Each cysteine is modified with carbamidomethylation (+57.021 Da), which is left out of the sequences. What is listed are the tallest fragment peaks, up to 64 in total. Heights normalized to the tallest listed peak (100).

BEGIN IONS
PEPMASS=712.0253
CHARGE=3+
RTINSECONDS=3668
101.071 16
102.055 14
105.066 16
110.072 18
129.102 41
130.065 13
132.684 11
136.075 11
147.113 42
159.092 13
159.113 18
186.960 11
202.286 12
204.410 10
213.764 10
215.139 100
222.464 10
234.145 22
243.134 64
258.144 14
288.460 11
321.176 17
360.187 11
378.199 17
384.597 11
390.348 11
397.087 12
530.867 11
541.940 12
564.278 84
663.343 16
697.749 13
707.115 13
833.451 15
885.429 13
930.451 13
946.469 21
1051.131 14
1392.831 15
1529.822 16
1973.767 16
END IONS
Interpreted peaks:
mz,ion
147.113,y1 +K
234.145,y2 +S
321.176,y3 +S
378.199,y4 +G
564.278,y5 +W
663.343,y6 +V
833.451,y8 +GL
946.469,y17^2
243.134,b2 +LE
129.102,y1-H2O
360.187,y4-H2O
215.139,a2
101.071,Q immonium
102.055,E immonium
159.092,W immonium
Candidates:
  LEECVRSIQADGLVWGSSK (0.90)
Modified residues: only the fixed ones
Elemental formula: C91H148N26O31S
Precursor error: +0.8 ppm
Share of listed intensity explained: 59%
Bonds covered: 8 of 18
Precursor neutral mass: 2133.054 Da
Order not fixed by the main ion series: L1-E2, E3-D11, G12-L13

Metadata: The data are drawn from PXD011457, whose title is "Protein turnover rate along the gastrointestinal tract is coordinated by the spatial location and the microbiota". Species sampled: Mus musculus. Experimental condition: fraction: SAX fraction pH 3. Digestion was done with trypsin. Fragmented by HCD.